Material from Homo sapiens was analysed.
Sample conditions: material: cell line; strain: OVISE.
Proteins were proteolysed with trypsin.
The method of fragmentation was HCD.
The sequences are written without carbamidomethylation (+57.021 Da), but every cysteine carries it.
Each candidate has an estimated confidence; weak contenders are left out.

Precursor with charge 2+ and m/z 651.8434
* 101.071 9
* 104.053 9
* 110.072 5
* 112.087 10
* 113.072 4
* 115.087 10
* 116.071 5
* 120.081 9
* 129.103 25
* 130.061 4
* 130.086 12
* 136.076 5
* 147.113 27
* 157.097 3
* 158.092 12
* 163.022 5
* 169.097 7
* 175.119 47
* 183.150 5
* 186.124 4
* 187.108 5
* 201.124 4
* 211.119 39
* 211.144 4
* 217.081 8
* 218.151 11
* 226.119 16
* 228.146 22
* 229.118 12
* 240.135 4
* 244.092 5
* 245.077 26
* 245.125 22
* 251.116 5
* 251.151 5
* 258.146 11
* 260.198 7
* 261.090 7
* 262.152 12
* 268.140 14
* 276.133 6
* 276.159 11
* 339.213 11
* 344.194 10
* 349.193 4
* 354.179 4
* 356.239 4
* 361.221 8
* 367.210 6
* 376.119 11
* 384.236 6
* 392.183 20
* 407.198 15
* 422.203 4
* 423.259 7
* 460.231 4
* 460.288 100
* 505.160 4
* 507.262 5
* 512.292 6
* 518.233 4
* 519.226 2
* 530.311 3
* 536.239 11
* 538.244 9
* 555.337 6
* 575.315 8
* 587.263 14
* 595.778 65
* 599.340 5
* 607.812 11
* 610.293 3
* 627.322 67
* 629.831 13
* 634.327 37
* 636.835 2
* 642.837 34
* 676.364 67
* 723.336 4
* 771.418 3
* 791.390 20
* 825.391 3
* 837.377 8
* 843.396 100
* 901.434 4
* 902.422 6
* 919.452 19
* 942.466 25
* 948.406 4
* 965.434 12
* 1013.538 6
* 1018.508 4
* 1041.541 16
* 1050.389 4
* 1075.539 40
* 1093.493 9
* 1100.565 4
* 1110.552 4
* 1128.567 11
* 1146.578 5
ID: ARGVQDTDVVSR
Confidence: 99%
Other possibilities: none found
Mods: none
Elemental formula: C52H91N19O20
Precursor error: +2.7 ppm
Bonds covered: 9 of 11
Precursor neutral mass: 1301.672 Da
Residues the ladder does not order: A1-R2, G3-V4
Ions assigned: 101.071 = immonium Q, 112.087 = immonium R-NH3, 129.103 = internal-GV-CO, 157.097 = internal-GV, 158.092 = y1-NH3, 169.097 = internal-VS-H2O, 175.119 = y1, 187.108 = internal-VS, 211.119 = b2-NH3, 217.081 = internal-DT, 228.146 = b2, 244.092 = internal-QD, 245.125 = y2-NH3, 262.152 = y2, 268.140 = b3-NH3, 344.194 = y3-NH3, 356.239 = a4, 361.221 = y3, 367.210 = b4-NH3, 384.236 = b4, 422.203 = b8++, 460.231 = y8++, 460.288 = y4, 512.292 = b5, 575.315 = y5, 607.812 = y11-NH3++, 610.293 = b6-NH3, 627.322 = b6, 642.837 = parent-H2O++, 676.364 = y6, 791.390 = y7, 825.391 = b8-H2O, 843.396 = b8, 901.434 = y8-H2O, 902.422 = y8-NH3, 919.452 = y8, 942.466 = b9, 1013.538 = a10, 1041.541 = b10, 1075.539 = y10, 1100.565 = a11, 1110.552 = b11-H2O, 1128.567 = b11